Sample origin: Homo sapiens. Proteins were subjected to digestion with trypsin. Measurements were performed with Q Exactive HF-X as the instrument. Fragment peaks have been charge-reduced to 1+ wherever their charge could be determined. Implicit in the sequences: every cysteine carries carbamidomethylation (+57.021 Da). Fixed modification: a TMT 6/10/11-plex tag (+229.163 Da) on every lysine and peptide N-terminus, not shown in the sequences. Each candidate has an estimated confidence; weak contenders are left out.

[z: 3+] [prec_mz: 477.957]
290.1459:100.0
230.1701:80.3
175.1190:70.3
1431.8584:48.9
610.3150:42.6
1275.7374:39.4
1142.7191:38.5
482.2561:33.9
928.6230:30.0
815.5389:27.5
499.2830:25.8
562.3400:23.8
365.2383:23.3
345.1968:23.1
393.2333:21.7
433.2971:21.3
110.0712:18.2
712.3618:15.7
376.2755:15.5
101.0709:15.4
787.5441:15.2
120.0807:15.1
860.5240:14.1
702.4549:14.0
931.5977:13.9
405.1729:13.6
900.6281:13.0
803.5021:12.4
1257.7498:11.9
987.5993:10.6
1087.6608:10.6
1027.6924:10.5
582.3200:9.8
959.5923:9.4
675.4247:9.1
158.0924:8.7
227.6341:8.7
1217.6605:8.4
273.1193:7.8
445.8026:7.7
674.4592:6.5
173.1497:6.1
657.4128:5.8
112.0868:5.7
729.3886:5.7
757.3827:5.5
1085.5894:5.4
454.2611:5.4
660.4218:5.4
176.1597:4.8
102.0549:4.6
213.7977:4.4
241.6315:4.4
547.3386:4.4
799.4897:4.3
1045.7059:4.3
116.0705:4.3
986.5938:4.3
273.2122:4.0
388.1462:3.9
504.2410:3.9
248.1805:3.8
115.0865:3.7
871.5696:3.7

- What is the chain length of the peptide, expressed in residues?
  It has 8 residues.

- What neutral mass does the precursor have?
  Subtract 1.00728 from the m/z and multiply the result by 3: 1430.849 Da.

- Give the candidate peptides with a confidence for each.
  DKIIVN[Deamidated]DR, almost certain

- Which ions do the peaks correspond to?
  y2: 290.1459
intact tag: 230.1701
y1: 175.1190
prec: 1431.8584
b6: 1142.7191
b4: 928.6230
b3: 815.5389
b1: 345.1968
a3: 787.5441
b2: 702.4549
y3: 405.1729
a4: 900.6281
b7: 1257.7498
y7: 1087.6608
b5: 1027.6924
y1-17: 158.0924
y2-17: 273.1193
a2: 674.4592
imm(R-17): 112.0868
y3-17: 388.1462
y4: 504.2410

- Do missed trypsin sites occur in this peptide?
  1 altogether: after K2.

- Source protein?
  RNA-splicing ligase RtcB homolog (RTCB, Q9Y3I0), residues 284 to 291.

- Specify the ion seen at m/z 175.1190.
  m/z 175.1190 is identified as y1, representing the last residue (R), charge 1+.

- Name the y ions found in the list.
  y1, y2, y3, y4 and y7.